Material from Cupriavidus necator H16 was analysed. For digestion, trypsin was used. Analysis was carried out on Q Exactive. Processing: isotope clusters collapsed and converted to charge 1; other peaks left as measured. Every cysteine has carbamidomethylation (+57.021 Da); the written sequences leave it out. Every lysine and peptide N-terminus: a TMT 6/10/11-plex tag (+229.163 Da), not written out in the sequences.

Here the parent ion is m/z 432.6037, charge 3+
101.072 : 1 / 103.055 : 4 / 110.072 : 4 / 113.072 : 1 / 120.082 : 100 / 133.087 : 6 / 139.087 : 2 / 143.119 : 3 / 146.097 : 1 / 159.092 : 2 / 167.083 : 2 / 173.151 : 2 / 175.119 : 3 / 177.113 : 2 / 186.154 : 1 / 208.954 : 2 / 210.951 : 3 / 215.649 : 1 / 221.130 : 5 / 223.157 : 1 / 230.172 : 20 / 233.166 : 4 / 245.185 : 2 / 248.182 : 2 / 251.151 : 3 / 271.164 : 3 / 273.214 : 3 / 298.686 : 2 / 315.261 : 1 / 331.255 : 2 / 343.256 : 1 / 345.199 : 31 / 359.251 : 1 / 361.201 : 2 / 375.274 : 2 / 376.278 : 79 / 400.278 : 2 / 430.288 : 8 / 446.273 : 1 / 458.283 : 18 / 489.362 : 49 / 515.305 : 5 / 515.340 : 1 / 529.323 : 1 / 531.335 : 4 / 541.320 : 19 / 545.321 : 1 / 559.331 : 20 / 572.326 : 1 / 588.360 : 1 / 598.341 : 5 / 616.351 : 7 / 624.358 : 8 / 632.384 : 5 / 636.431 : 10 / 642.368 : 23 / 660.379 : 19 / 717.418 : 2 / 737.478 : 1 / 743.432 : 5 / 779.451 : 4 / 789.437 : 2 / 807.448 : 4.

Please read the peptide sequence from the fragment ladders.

Charge 3+ and m/z 432.6037 put the neutral mass of the precursor at 1294.789 Da.

With water plus a proton (19.018) as the starting point, the y ladder from the C-terminus reads:
y1 376.278: +357.260 = K(+229.16)
y2 489.362: +113.084 = L/I
y3 636.431: +147.069 = F
y4 737.478: +101.047 = T
Last y -> MH+ (whole peptide): 558.32 = a gap (residues unknown)

b series, read from the N-terminus, starting from a proton (1.007):
b1 345.199: +344.192 = D with the terminal +229.16
b2 458.283: +113.084 = L/I
b3 559.331: +101.048 = T
b4 660.379: +101.048 = T
b5 807.448: +147.069 = F
Taking water and the last b ion from MH+ leaves 470.34 = perhaps K(+229.16) + L/I (order unknown)

Peptide: DLTTFLK | calculated mass: 1294.790 Da. These steps cannot tell L from I.

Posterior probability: 0.99
Interpreted peaks:
120.08	immonium F
230.17	intact tag
245.19	y2++
345.20	b1
359.25	y1-NH3
376.28	y1
430.29	a2
458.28	b2
489.36	y2
531.34	a3
541.32	b3-H2O
559.33	b3
632.38	a4
636.43	y3
642.37	b4-H2O
660.38	b4
737.48	y4
779.45	a5
789.44	b5-H2O
807.45	b5